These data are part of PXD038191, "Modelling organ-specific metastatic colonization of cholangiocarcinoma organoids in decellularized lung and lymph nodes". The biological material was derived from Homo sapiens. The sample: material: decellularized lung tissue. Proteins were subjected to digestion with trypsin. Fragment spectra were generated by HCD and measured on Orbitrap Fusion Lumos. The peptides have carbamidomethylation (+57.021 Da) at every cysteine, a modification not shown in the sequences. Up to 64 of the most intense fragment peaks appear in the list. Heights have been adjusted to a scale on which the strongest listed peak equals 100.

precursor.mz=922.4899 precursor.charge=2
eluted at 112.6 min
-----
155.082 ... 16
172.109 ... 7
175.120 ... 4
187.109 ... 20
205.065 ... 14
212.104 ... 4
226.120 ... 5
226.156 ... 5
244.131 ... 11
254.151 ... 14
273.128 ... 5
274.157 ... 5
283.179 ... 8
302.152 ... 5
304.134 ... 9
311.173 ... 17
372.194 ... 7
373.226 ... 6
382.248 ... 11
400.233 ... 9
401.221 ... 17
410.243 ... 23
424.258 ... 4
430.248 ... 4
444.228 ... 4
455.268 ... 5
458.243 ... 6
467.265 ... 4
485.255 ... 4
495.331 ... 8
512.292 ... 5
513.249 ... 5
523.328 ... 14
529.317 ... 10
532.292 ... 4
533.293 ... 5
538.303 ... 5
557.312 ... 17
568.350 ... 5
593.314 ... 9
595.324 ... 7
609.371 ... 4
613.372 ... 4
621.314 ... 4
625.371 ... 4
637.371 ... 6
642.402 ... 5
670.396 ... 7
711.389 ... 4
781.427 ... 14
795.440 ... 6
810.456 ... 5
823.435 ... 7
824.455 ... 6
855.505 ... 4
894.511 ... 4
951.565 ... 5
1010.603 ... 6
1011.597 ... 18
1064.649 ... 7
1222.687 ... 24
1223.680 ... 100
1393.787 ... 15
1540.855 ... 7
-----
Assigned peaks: 175.120: y(1) +R | 401.221: y(3) +PQ[Deamidated] | 613.372: y(5) +LV | 855.505: y(7) +LE | 1011.597: y(9) +GV | 1223.680: y(11) +PD | 1393.787: y(13) +GI | 1540.855: y(14) +F | 205.065: b(2) +GM[Oxidation] | 304.134: b(3) +V | 621.314: b(6) +FGI | 444.228: b(5)-64 | 557.312: b(6)-64
Peptide call: GM[Oxidation]VFGIPDGVLELVPQ[Deamidated]R
Certainty: 0.95
Calculated mass: 1842.9550 Da | Mass error: +5.6 ppm | Intensity explained: 36% | Backbone bonds with an ion: 9 of 16 | Protein match: Basement membrane-specific heparan sulfate proteoglycan core protein (HSPG2, P98160) | Position in protein: 486-502